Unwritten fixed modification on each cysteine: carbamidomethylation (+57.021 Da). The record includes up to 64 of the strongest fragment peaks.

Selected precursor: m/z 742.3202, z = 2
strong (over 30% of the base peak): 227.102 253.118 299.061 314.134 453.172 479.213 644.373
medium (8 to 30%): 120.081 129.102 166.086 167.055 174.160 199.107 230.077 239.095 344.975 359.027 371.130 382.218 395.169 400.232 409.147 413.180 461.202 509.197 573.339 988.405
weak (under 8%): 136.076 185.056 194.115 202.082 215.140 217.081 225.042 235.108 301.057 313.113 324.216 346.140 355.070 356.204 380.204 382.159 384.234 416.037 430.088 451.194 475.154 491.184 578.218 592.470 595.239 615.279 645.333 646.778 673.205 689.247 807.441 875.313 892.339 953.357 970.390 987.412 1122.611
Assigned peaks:
120.081 imm(F)
166.086 y1
202.082 a2
230.077 b2
235.108 y2-H2O
253.118 y2
314.134 PES internal
382.159 y3
461.202 y4-H2O
479.213 y4
491.184 b4
578.218 b5
689.247 b6-H2O
875.313 b8-NH3
892.339 b8
987.412 b9-H2O
988.405 b9-NH3
Proposed sequence: DNFNSEQGLPESF [99%]
Modifications: none
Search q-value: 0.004
Species: Candida parapsilosis
Neutral mass: 1482.626 Da
Cleavage: one end was not made by the enzyme
Residues the ladder does not order: D1-N2, F3-N4, E6-G8

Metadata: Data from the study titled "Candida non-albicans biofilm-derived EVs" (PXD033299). This sample is of Lodderomyces parapsilosis CDC317 origin. Experimental condition: strain: CDC 317 (ATCC MYA-4646); material: biofilm-derived extracellular vesicles; medium: RPMI 1640; time: 48 h biofilm; setting: biofilm in roller bottles, 37 °C. Enzymatic digestion was performed using trypsin. What were the spectra measured on? Q Exactive.